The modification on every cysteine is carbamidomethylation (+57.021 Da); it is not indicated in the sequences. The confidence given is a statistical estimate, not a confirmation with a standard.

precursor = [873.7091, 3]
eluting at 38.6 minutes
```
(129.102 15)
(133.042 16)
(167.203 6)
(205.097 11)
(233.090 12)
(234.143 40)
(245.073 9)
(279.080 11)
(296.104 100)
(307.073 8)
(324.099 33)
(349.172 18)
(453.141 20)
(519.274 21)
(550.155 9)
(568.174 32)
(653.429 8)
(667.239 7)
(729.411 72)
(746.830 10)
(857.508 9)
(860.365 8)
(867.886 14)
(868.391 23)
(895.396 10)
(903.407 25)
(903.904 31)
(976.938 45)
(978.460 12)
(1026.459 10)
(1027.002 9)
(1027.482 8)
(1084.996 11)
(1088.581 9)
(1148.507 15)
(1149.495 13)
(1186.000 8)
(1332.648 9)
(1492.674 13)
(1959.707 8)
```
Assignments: a2 at 296.10; y7 at 729.41; y17 2+ at 976.94; y2 at 234.14; b2 at 324.10; b4 at 568.17; y16 2+ 13C at 903.90; y16 2+ at 903.41; y15 2+ 13C at 868.39; y5 at 519.27; b3 at 453.14; y3 at 349.17; a1 at 133.04; y20 2+ at 1148.51; y1-H2O at 129.10; y15 2+ at 867.89; y13 at 1492.67; y18 2+ at 1026.46; y13 2+ at 746.83; y8 at 857.51; int ED at 245.07; y10 at 1088.58; y12 at 1332.65; b4-H2O at 550.16; b5 at 667.24
Putative peptide: CYEDVFANQCDECAKPIGIDSK
Confidence: 99%
Calculated monoisotopic mass: 2618.1087 Da
Matched intensity: 81%
Protein: Protein espinas (lim-9, A0A0K3AQM0)
Species: Caenorhabditis elegans
Neutral mass: 2618.105 Da

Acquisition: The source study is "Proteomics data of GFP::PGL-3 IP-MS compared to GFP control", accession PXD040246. Species: Caenorhabditis elegans. Experimental condition: material: embryos; treatment: heat stress (26 °C); extract: GFP-Trap immunoprecipitation. For digestion, trypsin was used. Fragment spectra were generated by HCD and measured on Orbitrap Exploris 480.